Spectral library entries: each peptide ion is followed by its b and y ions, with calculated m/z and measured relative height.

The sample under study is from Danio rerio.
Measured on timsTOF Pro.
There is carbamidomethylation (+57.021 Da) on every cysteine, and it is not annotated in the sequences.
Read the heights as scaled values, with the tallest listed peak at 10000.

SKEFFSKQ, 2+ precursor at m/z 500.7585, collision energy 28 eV
216.134, int 2175 b2
275.171, int 5342 y2
345.177, int 10000 b3
362.203, int 5952 y3
492.245, int 4656 b4
509.272, int 5991 y4
639.314, int 2864 b5
656.340, int 7212 y5
726.346, int 2786 b6
785.383, int 9312 y6
854.441, int 3245 b7

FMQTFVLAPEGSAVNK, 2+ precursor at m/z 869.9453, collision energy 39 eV
261.156, int 4475 y2
279.116, int 6001 b2
360.224, int 4856 y3
407.175, int 7905 b3
431.261, int 6665 y4
508.222, int 1047 b4
575.315, int 3428 y6
655.291, int 1047 b5
704.357, int 2000 y7
754.359, int 1047 b6
801.410, int 5903 y8
867.443, int 857 b7
872.447, int 10000 y9
938.480, int 2380 b8
985.531, int 2000 y10
1035.533, int 1809 b9
1084.600, int 857 y11
1231.668, int 1809 y12

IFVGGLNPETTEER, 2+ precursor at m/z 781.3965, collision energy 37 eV
261.160, int 1627 b2
304.162, int 863 y2
360.228, int 575 b3
417.250, int 600 b4
433.204, int 559 y3
474.271, int 1520 b5
534.252, int 781 y4
587.355, int 847 b6
635.299, int 1315 y5
701.398, int 1257 b7
764.342, int 830 y6
798.451, int 148 b8
861.395, int 10000 y7
927.493, int 90 b9
975.438, int 3984 y8
1028.541, int 230 b10
1088.522, int 1224 y9
1145.543, int 1060 y10
1202.565, int 2292 y11
1301.633, int 961 y12
1448.702, int 74 y13

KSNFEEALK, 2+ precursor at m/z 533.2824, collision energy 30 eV
260.197, int 7432 y2
331.234, int 7837 y3
460.277, int 7026 y4
477.246, int 3108 b4
589.319, int 3379 y5
606.288, int 4055 b5
735.331, int 10000 b6
736.388, int 9458 y6
806.368, int 5269 b7
850.430, int 1757 y7
919.452, int 1216 b8
937.463, int 8242 y8

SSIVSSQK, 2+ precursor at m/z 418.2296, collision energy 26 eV
362.203, int 4050 y3
449.235, int 6694 y4
548.304, int 10000 y5
661.388, int 2396 y6
748.420, int 2893 y7

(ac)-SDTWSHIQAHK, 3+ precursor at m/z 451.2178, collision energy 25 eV
284.172, int 5278 y2
346.124, int 4583 b3
355.209, int 7085 y3
367.209, int 10000 y6++
410.725, int 10000 y7++
483.267, int 9165 y4
503.764, int 4028 y8++
554.288, int 3889 y9++
596.352, int 7778 y5
611.802, int 7778 y10++
733.410, int 5415 y6
820.442, int 6807 y7

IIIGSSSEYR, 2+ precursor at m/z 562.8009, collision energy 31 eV
227.175, int 2644 b2
338.182, int 2529 y2
467.225, int 10000 y3
554.257, int 2874 y4
641.289, int 4827 y5
728.321, int 6895 y6
785.342, int 8276 y7
898.427, int 5059 y8
1011.511, int 2299 y9

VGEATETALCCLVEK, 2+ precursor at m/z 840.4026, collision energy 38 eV
276.155, int 1246 y2
286.140, int 1671 b3
357.177, int 2888 b4
375.224, int 3770 y3
458.225, int 2493 b5
488.308, int 1732 y4
587.267, int 3860 b6
648.339, int 3223 y5
688.315, int 3464 b7
759.352, int 608 b8
808.369, int 973 y6
872.436, int 1428 b9
921.453, int 5229 y7
992.490, int 5107 y8
1032.467, int 1975 b10
1093.538, int 10000 y9
1192.497, int 608 b11
1222.581, int 3496 y10
1305.581, int 1398 b12
1323.628, int 2250 y11
1394.665, int 669 y12
1404.650, int 790 b13
1533.692, int 274 b14

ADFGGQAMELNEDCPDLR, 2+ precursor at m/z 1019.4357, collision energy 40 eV
288.203, int 3333 y2
391.161, int 3064 b4
403.230, int 3784 y3
448.183, int 3784 b5
500.283, int 10000 y4
576.241, int 3784 b6
647.278, int 1802 b7
660.313, int 3604 y5
775.340, int 2522 y6
778.319, int 2522 b8
904.383, int 3875 y7
907.361, int 811 b9
1018.426, int 2703 y8
1020.445, int 5137 b10
1131.510, int 2522 y9
1134.488, int 811 b11
1260.552, int 811 y10
1391.593, int 2883 y11

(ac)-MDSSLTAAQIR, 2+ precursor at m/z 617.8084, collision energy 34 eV
288.203, int 4443 y2
289.085, int 9331 b2
376.117, int 6963 b3
416.262, int 6963 y3
463.149, int 2888 b4
487.299, int 10000 y4
558.336, int 7480 y5
576.233, int 2520 b5
659.383, int 5405 y6
677.281, int 1926 b6
748.318, int 1630 b7
772.468, int 3259 y7
859.500, int 1777 y8
946.532, int 1852 y9
1060.498, int 2888 b10
1061.559, int 815 y10

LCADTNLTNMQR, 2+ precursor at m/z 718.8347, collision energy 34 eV
274.122, int 2424 b2
303.178, int 3333 y2
345.159, int 2061 b3
434.218, int 3516 y3
460.186, int 728 b4
548.261, int 4910 y4
561.234, int 1758 b5
649.309, int 10000 y5
675.277, int 2605 b6
762.393, int 2122 y6
788.361, int 1212 b7
876.436, int 4243 y7
977.483, int 2424 y8
1003.451, int 728 b9
1092.510, int 3030 y9
1163.547, int 6729 y10
1323.578, int 606 y11